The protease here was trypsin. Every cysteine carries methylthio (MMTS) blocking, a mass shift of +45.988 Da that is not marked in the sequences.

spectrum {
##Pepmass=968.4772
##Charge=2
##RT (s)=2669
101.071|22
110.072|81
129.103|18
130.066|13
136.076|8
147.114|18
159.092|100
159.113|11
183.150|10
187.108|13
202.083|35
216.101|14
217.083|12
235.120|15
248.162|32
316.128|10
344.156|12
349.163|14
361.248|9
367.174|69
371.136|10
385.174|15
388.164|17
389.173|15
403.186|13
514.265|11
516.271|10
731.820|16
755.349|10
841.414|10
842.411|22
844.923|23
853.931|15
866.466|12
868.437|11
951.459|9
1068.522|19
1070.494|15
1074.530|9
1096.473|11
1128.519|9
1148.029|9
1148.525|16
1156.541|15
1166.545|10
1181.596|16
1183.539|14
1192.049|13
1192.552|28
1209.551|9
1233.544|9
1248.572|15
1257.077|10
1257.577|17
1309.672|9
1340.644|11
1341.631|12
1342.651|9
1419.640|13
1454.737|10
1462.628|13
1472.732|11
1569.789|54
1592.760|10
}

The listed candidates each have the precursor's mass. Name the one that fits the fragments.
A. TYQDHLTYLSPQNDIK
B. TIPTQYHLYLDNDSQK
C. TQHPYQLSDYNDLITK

Chosen: C (TQHPYQLSDYNDLITK). b and y ion matches: 1 for A, 2 for B and 15 for C.

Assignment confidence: near certain, 99%
Ions assigned: y1 at 147.114, y2 at 248.162, y3 at 361.248, y7 at 866.466, y9 at 1068.522, y11 at 1309.672, y12 at 1472.732, y13 at 1569.789, y14++ at 853.931, b3 at 367.174, b6 at 755.349, b7 at 868.437, b9 at 1070.494, b12 at 1462.628, b12++ at 731.820, y1-H2O at 129.103, y12-H2O at 1454.737, y14-H2O++ at 844.923, b3-H2O at 349.163, internal HP at 235.120, immonium Q at 101.071, immonium H at 110.072, immonium Y at 136.076